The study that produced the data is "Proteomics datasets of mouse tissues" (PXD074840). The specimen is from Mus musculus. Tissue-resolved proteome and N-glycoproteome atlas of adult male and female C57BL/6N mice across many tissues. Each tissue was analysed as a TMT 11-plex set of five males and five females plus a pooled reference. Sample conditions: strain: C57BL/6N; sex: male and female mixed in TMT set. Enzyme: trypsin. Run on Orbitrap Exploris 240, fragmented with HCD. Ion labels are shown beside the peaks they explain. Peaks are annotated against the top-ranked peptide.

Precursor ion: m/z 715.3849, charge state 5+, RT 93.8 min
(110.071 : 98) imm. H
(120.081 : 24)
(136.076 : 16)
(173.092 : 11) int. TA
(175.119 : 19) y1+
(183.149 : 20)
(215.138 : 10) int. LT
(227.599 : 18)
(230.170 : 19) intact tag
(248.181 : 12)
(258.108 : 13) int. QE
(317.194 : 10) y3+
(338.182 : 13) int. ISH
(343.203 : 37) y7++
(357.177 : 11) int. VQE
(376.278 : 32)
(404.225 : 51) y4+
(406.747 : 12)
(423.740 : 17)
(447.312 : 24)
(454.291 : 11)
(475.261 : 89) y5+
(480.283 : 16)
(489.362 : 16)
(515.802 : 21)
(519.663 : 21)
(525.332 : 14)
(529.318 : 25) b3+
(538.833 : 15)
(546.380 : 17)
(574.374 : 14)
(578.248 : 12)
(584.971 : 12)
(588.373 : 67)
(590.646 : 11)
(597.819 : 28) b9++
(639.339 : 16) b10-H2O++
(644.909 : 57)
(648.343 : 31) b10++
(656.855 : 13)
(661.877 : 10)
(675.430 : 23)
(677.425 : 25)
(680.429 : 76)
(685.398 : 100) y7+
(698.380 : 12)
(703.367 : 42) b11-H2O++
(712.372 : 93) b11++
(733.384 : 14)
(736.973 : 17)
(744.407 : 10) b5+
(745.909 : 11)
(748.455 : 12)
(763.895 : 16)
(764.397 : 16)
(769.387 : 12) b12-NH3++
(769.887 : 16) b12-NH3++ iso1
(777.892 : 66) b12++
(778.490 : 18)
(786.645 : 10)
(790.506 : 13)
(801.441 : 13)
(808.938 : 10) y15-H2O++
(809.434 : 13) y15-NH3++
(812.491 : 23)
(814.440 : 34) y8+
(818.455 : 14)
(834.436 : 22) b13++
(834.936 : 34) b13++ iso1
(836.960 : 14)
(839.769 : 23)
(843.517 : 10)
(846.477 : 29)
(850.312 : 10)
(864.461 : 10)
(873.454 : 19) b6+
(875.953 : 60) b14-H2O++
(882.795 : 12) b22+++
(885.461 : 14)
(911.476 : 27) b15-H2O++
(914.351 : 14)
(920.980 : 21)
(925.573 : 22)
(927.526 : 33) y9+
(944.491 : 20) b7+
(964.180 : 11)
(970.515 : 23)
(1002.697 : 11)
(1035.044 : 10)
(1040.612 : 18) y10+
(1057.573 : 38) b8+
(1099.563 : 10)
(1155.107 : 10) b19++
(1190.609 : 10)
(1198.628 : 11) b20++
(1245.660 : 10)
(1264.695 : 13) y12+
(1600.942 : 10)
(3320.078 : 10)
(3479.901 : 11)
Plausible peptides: {"[+229.1629]-EGISQEALHTQMLTAVQEISHLIEPLASAAR": "99%"}
Formula: C152[13C]4H259N42[15N]O50S
Monoisotopic mass: 3571.8871 Da
Bond coverage: 20 of 30
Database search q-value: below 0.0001
From protein: Talin-1 (Tln1, P26039)
Species: Mus musculus
Precursor neutral mass: 3571.888 Da